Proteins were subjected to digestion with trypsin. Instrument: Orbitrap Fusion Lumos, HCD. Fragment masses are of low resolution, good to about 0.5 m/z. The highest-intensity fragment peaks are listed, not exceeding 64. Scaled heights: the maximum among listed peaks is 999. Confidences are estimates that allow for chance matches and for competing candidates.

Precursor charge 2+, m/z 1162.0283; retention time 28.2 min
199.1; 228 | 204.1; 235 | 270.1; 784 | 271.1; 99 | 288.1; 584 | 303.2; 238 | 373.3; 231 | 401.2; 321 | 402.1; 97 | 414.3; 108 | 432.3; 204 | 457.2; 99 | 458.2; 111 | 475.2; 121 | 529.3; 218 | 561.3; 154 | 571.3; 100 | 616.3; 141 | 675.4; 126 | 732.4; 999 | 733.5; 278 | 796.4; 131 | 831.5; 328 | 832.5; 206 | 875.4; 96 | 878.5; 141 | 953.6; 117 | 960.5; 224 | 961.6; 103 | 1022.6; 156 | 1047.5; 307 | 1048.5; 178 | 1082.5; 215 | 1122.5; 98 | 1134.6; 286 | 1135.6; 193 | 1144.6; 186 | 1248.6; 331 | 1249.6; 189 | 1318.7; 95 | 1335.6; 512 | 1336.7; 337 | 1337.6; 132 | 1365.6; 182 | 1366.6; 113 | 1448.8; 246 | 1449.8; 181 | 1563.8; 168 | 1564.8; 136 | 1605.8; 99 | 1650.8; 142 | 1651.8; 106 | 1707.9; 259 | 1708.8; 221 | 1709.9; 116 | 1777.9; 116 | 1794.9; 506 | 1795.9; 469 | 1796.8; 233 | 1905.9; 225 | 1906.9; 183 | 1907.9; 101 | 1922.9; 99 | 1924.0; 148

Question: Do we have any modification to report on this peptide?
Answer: No, none to report.

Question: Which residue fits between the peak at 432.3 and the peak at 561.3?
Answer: Here the gap is 129.0, a match for glutamate (E) with its residue mass of 129.0.

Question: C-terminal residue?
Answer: K, lysine.

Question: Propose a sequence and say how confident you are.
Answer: DTAIQSGSDLSNSSEVGNEEVGK
Est. probability: 0.99

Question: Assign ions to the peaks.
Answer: 199.1 b2-H2O+; 204.1 y2+; 270.1 b3-H2O+; 288.1 b3+; 303.2 y3+; 373.3 a4+; 401.2 b4+; 402.1 b4+ iso1; 414.3 y4-H2O+; 432.3 y4+; 529.3 b5+; 561.3 y5+; 616.3 b6+; 675.4 y6+; 732.4 y7+; 733.5 y7+ iso1; 831.5 y8+; 832.5 y8+ iso1; 875.4 b9+; 960.5 y9+; 961.6 y9+ iso1; 1047.5 y10+; 1048.5 y10+ iso1; 1134.6 y11+; 1135.6 y11+ iso1; 1248.6 y12+; 1249.6 y12+ iso1; 1318.7 y13-NH3+; 1335.6 y13+; 1336.7 y13+ iso1; 1448.8 y14+; 1449.8 y14+ iso1; 1563.8 y15+; 1564.8 y15+ iso1; 1650.8 y16+; 1651.8 y16+ iso1; 1707.9 y17+; 1708.8 y17+ iso1; 1777.9 y18-NH3+; 1794.9 y18+; 1795.9 y18+ iso1; 1905.9 y19-NH3+; 1906.9 y19-NH3+ iso1; 1922.9 y19+